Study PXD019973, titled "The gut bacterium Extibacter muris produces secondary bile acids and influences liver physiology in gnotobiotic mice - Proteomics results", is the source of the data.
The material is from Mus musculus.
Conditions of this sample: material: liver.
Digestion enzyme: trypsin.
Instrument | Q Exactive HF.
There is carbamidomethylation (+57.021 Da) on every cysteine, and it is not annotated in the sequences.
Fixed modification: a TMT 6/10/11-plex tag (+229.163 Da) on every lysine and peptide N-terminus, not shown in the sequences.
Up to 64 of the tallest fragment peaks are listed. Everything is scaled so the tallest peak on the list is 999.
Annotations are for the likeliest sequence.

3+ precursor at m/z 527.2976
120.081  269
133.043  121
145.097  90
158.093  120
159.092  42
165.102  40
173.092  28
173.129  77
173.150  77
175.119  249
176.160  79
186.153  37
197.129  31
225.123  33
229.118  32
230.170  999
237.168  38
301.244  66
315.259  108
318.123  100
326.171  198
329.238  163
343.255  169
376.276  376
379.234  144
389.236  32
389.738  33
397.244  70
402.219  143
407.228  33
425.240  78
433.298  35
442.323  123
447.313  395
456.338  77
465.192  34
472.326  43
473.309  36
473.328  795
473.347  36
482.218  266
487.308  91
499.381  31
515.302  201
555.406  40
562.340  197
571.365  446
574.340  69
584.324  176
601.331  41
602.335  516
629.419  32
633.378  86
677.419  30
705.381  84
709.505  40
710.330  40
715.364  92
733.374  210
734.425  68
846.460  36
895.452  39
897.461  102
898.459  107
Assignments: {"230.17": "tag ion", "376.28": "y(1)", "402.22": "b(2)", "447.31": "y(2)", "487.31": "a(3)", "515.30": "b(3)", "562.34": "y(3)", "574.34": "a(4)", "584.32": "b(4)-H2O", "602.34": "b(4)", "633.38": "y(4)", "705.38": "a(5)", "715.36": "b(5)-H2O", "733.37": "b(5)", "734.43": "y(5)", "846.46": "b(6)"}
Rank 1: DGISMLTADAK
Chance of being right: 99%
Could also be: none found
PTMs: only the fixed ones
Precursor error: +1.1 ppm
Bonds covered: 9 of 10
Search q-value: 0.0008
Protein's organism: Mus musculus
Observed mass: 1578.871 Da